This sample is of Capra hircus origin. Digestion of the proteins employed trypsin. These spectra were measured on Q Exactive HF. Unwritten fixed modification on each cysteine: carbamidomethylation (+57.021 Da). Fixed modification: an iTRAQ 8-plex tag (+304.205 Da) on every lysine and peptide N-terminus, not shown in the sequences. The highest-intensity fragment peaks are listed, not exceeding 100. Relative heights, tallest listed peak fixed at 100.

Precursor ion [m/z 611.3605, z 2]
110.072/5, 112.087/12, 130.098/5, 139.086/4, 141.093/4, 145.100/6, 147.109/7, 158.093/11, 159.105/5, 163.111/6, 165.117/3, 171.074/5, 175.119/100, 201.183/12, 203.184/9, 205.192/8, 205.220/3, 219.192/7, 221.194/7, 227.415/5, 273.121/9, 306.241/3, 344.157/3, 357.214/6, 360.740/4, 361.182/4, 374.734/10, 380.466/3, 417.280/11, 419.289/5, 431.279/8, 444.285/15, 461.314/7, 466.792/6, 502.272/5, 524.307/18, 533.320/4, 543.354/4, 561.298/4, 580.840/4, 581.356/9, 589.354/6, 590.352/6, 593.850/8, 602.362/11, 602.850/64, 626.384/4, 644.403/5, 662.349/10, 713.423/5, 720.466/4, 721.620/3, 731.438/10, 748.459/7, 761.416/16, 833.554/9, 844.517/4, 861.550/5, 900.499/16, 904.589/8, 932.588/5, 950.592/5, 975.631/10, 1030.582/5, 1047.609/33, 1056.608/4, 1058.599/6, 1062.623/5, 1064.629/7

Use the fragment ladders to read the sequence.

Converting the precursor at m/z 611.3605 (2+) to neutral mass gives 1220.706 Da.

y ions, from the C-terminus, starting at water plus a proton (19.018):
y1 175.119: +156.101 = R
y? 361.182: +186.063 = a gap that could be W, or A + D, or E + G
y? 561.298: +200.116 = a gap that could be L/I + S, or T + V
y? 662.349: +101.051 = T
y? 761.416: +99.067 = V
Difference between MH+ and the last y ion: 460.30 = R with the terminal +304.21

Series: b; read from: N-terminus; start: a proton (1.007):
b1 461.314: +460.307 = R with the terminal +304.21
b? 748.459: +287.145 = a gap that could be M + R, or T + W
b? 861.550: +113.091 = L/I
b? 932.588: +71.038 = A
b? 1047.609: +115.021 = D
Last b ion to whole peptide (MH+, less water): 156.09 = R

Across the two ladders, b 748.459 to the complement of y 561.298: 87.04 = S

The matched peptide is RVTSIADR, calculated mass 1220.714 Da. Note that the steps do not separate L from I.

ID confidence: very strong
Assigned peaks:
112.087,Imm-R-NH3
158.093,y1-NH3
175.119,y1
273.121,y2-NH3
344.157,y3-NH3
361.182,y3
374.734,b4++
431.279,b5++
461.314,b1
466.792,b6++
524.307,b7++
543.354,b2-NH3
561.298,y5
602.362,p-H2O++
602.850,p-NH3++
644.403,b3-NH3
662.349,y6
720.466,a4
731.438,b4-NH3
748.459,b4
761.416,y7
833.554,a5
844.517,b5-NH3
861.550,b5
904.589,a6
932.588,b6
1030.582,b7-NH3
1047.609,b7